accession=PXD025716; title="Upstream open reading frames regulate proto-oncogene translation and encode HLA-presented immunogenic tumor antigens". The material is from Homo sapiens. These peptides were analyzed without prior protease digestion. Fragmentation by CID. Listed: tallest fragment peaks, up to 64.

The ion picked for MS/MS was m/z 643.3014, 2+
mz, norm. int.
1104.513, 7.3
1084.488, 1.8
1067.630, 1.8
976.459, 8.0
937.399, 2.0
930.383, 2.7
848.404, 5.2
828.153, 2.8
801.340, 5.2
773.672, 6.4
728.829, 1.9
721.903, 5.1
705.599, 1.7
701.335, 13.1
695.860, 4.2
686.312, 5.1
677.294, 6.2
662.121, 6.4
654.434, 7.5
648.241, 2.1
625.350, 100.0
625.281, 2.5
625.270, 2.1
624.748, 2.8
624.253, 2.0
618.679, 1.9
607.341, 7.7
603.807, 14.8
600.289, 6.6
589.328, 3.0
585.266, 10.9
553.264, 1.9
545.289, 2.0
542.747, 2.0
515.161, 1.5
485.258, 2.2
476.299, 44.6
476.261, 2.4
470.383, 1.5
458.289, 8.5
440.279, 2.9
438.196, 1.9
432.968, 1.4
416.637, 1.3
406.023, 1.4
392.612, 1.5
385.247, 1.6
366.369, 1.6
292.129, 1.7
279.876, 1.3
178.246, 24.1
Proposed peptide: LEIEDTFQQY
Reliability: confident, 99%
Formula: C58H84N12O21; Precursor mass error: +0.7 ppm; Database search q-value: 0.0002; Protein match: 3'-5' exoribonuclease 1 (ERI1, Q8IV48); Measured neutral mass: 1284.588 Da
What each peak is:
m/z 292.129: y2-H2O
m/z 438.196: y3
m/z 485.258: b4
m/z 585.266: y4
m/z 600.289: b5
m/z 686.312: y5
m/z 701.335: b6
m/z 801.340: y6
m/z 848.404: b7
m/z 930.383: y7
m/z 976.459: b8
m/z 1104.513: b9